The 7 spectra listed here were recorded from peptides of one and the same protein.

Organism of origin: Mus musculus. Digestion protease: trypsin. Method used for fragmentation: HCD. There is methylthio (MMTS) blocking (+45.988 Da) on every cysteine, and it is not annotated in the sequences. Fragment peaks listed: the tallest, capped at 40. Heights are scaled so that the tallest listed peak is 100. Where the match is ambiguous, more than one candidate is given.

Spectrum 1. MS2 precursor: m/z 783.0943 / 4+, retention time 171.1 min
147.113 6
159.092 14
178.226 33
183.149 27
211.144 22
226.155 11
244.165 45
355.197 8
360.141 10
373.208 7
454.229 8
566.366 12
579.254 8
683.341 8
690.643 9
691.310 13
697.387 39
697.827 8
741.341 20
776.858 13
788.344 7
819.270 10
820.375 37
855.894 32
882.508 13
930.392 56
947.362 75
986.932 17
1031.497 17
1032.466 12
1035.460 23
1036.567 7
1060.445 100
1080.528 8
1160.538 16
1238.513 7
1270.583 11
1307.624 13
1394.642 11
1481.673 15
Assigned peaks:
y(1): 147.113
y(2): 244.165
y(3): 373.208
y(6): 697.387
y(8): 882.508
y(9): 1031.497
y(10): 1160.538
y(12): 1394.642
y(12)++: 697.827
y(13): 1481.673
y(13)++: 741.341
y(14)++: 776.858
y(15)++: 820.375
y(16)++: 855.894
y(17)++: 930.392
y(18)++: 986.932
y(19)++: 1035.460
y(19)+++: 690.643
b(5): 683.341
b(7): 947.362
b(8): 1060.445
b(9)++: 579.254
b(10): 1270.583
y(2)-H2O: 226.155
y(3)-H2O: 355.197
internal IP-CO: 183.149
internal IP: 211.144
internal PLC: 360.141
internal PQVE: 454.229
Sequences that fit:
1) KLYDYCDIPLCASASSFECGKPQVEPK, high

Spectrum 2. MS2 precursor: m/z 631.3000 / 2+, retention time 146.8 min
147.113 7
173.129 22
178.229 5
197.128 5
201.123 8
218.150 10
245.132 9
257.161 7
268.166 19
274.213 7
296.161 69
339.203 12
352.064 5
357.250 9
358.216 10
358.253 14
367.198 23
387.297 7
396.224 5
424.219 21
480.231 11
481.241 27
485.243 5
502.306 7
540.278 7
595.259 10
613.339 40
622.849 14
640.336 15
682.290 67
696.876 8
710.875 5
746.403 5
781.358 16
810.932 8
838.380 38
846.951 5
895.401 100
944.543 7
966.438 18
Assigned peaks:
y(1): 147.113
y(2): 218.150
y(4): 480.231
y(5): 595.259
y(6): 682.290
y(7): 781.358
y(8): 838.380
y(9): 895.401
y(10): 966.438
b(3): 296.161
b(4): 367.198
b(5): 424.219
b(6): 481.241
y(2)-NH3: 201.123
a(2): 197.128
a(3): 268.166
a(4): 339.203
a(5): 396.224
internal SDC: 352.064
Sequences that fit:
1) [-17.0265]-QLAAGGVSDCLAK, high

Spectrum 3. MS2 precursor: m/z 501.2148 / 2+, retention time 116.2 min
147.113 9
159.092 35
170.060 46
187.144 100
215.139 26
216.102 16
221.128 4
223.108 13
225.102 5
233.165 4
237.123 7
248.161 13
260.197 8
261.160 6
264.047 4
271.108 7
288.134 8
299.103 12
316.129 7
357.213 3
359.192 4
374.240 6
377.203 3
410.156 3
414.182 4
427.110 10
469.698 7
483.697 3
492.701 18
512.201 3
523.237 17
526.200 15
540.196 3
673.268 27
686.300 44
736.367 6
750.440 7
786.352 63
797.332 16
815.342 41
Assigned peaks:
y(1): 147.113
y(2): 260.197
y(3): 374.240
y(4): 523.237
y(5): 686.300
y(6): 815.342
b(2): 316.129
y(3)-NH3: 357.213
y(6)-H2O: 797.332
a(2): 288.134
precursor-NH3++: 492.701
internal YCN: 427.110
internal YCNL: 540.196
imm(W): 159.092
Sequences that fit:
1) WEYCNLK, high

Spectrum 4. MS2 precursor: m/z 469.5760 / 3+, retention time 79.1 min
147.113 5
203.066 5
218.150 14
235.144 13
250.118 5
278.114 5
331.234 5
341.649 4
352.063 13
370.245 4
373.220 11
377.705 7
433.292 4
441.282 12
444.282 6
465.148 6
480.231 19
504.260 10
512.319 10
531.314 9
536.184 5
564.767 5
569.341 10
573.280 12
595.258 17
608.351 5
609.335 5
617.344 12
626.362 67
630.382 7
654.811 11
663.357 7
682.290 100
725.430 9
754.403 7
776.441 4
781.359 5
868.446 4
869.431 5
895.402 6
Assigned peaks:
y(1): 147.113
y(2): 218.150
y(3): 331.234
y(4): 480.231
y(5): 595.258
y(6): 682.290
y(6)++: 341.649
y(7): 781.359
y(9): 895.402
b(3): 370.245
b(4): 441.282
b(5): 512.319
b(6): 569.341
b(7): 626.362
b(8): 725.430
b(7)-H2O: 608.351
b(7)-NH3: 609.335
internal SD: 203.066
internal SDC: 352.063
internal SDCL: 465.148
Sequences that fit:
1) KQLAAGGVSDCLAK, high

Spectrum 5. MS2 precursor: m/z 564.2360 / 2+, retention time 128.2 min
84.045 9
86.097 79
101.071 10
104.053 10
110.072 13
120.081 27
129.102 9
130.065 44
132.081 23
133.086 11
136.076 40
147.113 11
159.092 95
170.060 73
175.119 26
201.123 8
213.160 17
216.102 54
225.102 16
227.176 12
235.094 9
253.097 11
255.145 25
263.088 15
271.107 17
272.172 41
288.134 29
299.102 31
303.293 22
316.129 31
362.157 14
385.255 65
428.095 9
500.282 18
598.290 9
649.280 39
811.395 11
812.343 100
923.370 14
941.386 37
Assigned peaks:
y(1): 175.119
y(2): 272.172
y(3): 385.255
y(4): 500.282
y(5): 649.280
y(6): 812.343
y(7): 941.386
b(2): 316.129
y(2)-NH3: 255.145
y(7)-H2O: 923.370
a(2): 288.134
internal YCD: 428.095
imm(E-H2O): 84.045
imm(L/I): 86.097
imm(Y): 136.076
imm(W): 159.092
Sequences that fit:
1) WEYCDIPR, high

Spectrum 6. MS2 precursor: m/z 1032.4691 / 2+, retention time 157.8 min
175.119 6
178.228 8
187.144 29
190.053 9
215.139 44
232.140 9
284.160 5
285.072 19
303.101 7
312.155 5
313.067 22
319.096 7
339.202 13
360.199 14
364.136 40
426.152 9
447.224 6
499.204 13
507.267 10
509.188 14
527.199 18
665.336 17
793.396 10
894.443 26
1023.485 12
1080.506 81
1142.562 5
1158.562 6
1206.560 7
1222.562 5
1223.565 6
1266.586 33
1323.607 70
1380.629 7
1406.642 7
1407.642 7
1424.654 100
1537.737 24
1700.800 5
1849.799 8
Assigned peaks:
y(1): 175.119
y(2): 232.140
y(4): 360.199
y(5): 507.267
y(7): 665.336
y(8): 793.396
y(9): 894.443
y(10): 1023.485
y(11): 1080.506
y(12): 1266.586
y(13): 1323.607
y(14): 1424.654
y(15): 1537.737
y(16): 1700.800
y(17): 1849.799
b(2): 215.139
b(3): 364.136
b(4): 527.199
y(14)-H2O: 1406.642
b(4)-H2O: 509.188
a(2): 187.144
a(4): 499.204
internal CY-CO: 285.072
internal CY: 313.067
internal ICY: 426.152
y(14)-H2O 13C: 1407.642
Sequences that fit:
1) TICYITGWGETQGTFGAGR, high

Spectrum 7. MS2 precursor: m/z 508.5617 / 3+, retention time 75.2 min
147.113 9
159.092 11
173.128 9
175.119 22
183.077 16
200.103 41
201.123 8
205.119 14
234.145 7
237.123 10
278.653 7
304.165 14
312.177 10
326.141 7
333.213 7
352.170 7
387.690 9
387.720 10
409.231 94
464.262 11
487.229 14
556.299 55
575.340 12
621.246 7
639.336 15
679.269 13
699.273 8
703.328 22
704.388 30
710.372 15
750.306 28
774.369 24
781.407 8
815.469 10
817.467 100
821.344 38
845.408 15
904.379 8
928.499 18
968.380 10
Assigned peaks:
y(1): 175.119
y(2): 312.177
y(3): 409.231
y(3)++: 205.119
y(4): 556.299
y(4)++: 278.653
y(5): 703.328
y(5)++: 352.170
y(6): 774.369
y(6)++: 387.690
y(7): 845.408
b(5): 679.269
b(6): 750.306
b(7): 821.344
b(8): 968.380
y(5)-CH4SO: 639.336
y(6)-CH4SO: 710.372
y(7)-CH4SO: 781.407
b(8)-CH4SO: 904.379
precursor-CH4SO+++: 487.229
imm(W): 159.092
Sequences that fit:
1) KCQSWAAM[+15.9949]FPHR, high

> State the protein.
Plasminogen (Plg, P20918).

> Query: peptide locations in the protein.
KQLAAGGVSDCLAK (39-52), QLAAGGVSDCLAK (40-52), WEYCDIPR (254-261), KCQSWAAMFPHR (397-408), WEYCNLK (446-452), KLYDYCDIPLCASASSFECGKPQVEPK (550-576), TICYITGWGETQGTFGAGR (699-717).

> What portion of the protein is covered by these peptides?
Of the 812 residues in the protein, the peptides cover 87, or 11%.